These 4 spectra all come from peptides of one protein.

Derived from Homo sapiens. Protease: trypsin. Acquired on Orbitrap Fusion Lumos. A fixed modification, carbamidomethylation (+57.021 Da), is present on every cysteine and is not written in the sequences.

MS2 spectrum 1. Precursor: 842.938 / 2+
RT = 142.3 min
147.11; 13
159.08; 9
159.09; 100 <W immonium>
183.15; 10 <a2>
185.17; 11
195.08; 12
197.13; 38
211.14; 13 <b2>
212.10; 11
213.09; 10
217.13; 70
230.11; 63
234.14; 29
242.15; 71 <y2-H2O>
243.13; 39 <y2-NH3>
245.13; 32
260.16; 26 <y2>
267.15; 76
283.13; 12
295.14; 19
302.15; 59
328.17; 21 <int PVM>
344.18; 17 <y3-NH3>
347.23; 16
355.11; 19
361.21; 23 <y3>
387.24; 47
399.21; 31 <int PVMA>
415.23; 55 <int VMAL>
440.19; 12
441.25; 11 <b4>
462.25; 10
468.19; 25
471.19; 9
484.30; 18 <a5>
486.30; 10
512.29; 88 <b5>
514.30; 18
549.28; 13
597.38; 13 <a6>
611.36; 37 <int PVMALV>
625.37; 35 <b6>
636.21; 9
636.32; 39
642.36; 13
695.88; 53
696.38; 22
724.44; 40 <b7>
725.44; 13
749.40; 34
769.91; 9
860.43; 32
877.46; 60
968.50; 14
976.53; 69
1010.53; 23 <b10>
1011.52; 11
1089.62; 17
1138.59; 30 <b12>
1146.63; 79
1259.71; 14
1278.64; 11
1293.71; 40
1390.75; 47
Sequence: IPVMALVGNDAGWTQI 0.99

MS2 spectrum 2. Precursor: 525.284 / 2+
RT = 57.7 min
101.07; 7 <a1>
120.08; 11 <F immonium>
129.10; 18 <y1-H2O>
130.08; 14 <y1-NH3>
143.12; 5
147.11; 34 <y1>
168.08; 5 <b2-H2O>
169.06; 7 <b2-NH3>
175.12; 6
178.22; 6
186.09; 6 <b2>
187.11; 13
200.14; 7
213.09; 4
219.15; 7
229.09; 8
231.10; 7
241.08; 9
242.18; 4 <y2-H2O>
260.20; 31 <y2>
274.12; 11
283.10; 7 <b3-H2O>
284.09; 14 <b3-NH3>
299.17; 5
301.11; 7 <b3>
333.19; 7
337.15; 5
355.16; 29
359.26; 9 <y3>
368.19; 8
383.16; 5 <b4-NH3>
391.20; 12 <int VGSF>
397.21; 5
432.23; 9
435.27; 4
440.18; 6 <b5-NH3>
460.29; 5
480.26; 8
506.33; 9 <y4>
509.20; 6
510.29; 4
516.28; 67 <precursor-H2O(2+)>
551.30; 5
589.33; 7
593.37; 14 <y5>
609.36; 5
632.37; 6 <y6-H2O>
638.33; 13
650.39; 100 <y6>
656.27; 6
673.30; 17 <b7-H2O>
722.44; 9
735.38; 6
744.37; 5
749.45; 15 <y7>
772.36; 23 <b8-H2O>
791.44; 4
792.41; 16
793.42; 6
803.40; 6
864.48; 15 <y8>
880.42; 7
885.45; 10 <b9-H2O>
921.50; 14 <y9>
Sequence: QGDVGSFVLK 0.99

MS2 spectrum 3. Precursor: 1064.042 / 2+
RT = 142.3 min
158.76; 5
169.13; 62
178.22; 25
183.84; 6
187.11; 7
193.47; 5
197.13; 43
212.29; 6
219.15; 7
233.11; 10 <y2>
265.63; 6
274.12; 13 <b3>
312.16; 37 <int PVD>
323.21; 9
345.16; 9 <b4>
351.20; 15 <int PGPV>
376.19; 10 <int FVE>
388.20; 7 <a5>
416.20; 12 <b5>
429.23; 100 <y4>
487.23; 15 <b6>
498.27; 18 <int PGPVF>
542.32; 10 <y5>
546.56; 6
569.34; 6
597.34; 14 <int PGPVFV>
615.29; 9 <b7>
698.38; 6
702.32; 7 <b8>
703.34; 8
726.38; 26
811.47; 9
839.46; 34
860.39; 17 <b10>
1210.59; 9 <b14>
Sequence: AAMAAAQSGTPGPVFVELPVDV 0.99

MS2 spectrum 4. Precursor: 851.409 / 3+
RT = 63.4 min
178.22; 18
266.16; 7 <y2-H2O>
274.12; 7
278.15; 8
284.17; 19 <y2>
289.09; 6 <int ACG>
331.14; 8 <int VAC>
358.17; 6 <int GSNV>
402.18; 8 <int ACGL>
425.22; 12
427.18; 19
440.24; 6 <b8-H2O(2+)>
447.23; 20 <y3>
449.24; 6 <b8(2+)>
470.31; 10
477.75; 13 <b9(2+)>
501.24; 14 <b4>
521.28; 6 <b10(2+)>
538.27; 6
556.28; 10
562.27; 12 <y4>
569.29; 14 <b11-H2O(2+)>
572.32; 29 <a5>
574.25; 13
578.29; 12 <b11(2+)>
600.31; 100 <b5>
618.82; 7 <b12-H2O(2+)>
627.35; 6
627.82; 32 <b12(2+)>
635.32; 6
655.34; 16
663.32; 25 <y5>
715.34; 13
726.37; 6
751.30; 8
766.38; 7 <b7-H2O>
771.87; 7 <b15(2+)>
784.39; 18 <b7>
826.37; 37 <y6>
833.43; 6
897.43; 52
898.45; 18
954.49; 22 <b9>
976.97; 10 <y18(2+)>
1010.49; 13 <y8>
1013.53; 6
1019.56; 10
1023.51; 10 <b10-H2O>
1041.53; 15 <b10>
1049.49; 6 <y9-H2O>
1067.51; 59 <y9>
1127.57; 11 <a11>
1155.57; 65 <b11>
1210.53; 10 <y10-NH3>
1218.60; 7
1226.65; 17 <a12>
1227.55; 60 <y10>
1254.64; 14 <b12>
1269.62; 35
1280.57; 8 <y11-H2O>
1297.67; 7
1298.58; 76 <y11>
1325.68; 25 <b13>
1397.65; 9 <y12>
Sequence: SREQVPSLGSNVACGLAYTDYHK 0.99

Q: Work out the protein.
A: 2-hydroxyacyl-CoA lyase 2 (ILVBL, A1L0T0).

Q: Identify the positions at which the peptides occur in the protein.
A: AAMAAAQSGTPGPVFVELPVDV (191-212), QGDVGSFVLK (395-404), IPVMALVGNDAGWTQI (539-554), SREQVPSLGSNVACGLAYTDYHK (555-577).

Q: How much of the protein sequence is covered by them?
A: Together they cover 71 out of 632 residues (11%).